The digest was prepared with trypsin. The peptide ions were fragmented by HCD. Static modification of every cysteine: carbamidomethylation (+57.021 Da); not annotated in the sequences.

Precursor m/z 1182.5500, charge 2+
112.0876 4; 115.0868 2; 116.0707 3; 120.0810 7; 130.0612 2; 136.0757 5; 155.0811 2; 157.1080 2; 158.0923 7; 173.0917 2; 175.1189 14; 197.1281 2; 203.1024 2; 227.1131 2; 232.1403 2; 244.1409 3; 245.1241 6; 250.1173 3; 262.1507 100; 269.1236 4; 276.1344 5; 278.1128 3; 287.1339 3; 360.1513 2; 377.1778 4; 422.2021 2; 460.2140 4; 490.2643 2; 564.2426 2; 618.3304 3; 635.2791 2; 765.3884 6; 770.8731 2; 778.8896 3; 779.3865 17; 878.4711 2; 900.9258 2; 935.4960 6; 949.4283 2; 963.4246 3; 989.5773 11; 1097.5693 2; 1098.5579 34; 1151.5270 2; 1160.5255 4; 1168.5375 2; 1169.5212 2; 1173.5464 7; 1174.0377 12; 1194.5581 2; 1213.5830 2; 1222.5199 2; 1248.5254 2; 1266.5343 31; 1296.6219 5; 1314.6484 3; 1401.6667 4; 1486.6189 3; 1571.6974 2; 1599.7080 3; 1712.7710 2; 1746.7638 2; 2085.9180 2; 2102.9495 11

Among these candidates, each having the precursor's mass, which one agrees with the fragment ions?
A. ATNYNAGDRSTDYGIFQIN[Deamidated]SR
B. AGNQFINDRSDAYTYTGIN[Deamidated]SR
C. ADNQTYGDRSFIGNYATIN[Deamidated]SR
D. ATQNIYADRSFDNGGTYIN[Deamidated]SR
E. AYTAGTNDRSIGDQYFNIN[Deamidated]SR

A = ATNYNAGDRSTDYGIFQIN[Deamidated]SR. Count the b and y ions that match: 23 for A, 5 for B, 5 for C, 6 for D and 5 for E.

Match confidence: near certain
Marked peaks:
- 112.09: immonium R-NH3
- 120.08: immonium F
- 136.08: immonium Y
- 155.08: b2-H2O
- 157.11: y1-H2O
- 158.09: y1-NH3
- 173.09: b2
- 175.12: y1
- 244.14: y2-H2O
- 245.12: y2-NH3
- 250.12: int(NY-CO)
- 262.15: y2
- 269.12: b3-H2O
- 276.13: int(FQ)
- 278.11: int(NY)
- 287.13: b3
- 360.15: y3-NH3
- 377.18: y3
- 460.21: int(DRST)
- 490.26: y4
- 564.24: b5
- 635.28: b6
- 765.39: y6
- 770.87: y13-NH3²⁺
- 779.39: y13²⁺
- 878.47: y7
- 900.93: y16²⁺
- 935.50: y8
- 949.43: y17-NH3²⁺
- 963.42: b9
- 1098.56: y9
- 1173.55: prec-H2O²⁺
- 1174.04: prec-NH3²⁺
- 1213.58: y10
- 1248.53: b12-H2O
- 1266.53: b12
- 1296.62: y11-H2O
- 1314.65: y11
- 1401.67: y12
- 1486.62: b14
- 1599.71: b15
- 1712.77: y15-NH3
- 1746.76: b16
- 2085.92: b19-NH3
- 2102.95: b19